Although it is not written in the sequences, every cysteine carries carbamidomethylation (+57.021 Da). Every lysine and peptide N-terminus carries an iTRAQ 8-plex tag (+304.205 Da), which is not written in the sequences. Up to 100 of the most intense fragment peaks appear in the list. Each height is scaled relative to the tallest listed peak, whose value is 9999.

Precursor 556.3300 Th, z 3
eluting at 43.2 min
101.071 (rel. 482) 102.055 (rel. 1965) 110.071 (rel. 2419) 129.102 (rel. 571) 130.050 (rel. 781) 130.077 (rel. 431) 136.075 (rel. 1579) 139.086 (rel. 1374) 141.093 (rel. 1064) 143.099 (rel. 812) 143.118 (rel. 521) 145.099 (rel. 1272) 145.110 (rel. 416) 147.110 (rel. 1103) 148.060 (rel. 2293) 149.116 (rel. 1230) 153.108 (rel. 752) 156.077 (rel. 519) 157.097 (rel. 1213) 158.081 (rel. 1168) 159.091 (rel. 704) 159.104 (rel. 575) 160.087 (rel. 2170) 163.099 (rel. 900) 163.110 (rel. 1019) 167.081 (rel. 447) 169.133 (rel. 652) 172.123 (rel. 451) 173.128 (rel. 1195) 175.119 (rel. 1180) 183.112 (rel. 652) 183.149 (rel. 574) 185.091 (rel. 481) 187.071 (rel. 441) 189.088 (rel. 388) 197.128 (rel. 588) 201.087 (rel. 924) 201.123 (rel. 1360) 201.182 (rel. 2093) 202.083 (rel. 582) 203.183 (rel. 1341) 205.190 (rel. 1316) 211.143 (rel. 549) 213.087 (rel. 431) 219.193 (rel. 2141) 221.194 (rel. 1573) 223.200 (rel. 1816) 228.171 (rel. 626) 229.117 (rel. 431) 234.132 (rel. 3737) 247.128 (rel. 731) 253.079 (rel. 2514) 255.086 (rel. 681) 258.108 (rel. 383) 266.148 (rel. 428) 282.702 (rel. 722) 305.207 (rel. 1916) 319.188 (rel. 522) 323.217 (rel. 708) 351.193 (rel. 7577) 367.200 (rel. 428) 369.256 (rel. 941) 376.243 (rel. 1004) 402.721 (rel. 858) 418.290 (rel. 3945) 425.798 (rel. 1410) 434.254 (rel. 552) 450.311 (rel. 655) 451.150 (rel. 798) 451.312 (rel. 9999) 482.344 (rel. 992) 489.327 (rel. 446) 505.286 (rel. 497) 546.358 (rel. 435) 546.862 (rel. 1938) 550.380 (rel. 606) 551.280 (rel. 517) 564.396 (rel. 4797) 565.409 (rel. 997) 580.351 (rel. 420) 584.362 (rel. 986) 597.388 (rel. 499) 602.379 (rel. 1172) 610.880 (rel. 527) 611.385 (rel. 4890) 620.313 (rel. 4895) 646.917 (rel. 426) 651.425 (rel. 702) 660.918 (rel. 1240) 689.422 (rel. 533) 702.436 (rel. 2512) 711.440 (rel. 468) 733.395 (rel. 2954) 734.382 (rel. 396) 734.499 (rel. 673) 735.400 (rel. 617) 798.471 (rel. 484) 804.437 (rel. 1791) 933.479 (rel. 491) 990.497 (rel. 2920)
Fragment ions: [(102.055, "imm. E"), (258.108, "internal AEG"), (282.702, "y2^2+"), (305.207, "whole tag"), (376.243, "b1"), (451.312, "y1"), (505.286, "b2"), (564.396, "y2"), (620.313, "b3"), (733.395, "b4"), (734.499, "y4"), (804.437, "b5"), (933.479, "b6"), (990.497, "b7")]
Suggested sequence: AEDIAEGIIK, probability 0.99
Elemental formula: C60[13C]14H127N17[15N]2O23
Calculated monoisotopic mass: 1665.9763 Da
Precursor error: -4.8 ppm
Explained intensity: 27%
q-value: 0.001
From protein: Uncharacterized protein (C7M84_022289, A0A3R7MS62)
Protein positions: 63-72

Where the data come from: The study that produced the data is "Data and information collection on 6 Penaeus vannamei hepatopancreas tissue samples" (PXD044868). The sample material stems from Penaeus vannamei. Recorded for this sample: material: hepatopancreas; treatment: white spot syndrome virus infection; time: 12 h post infection. Cleaved with trypsin. The measurements were made on Q Exactive HF.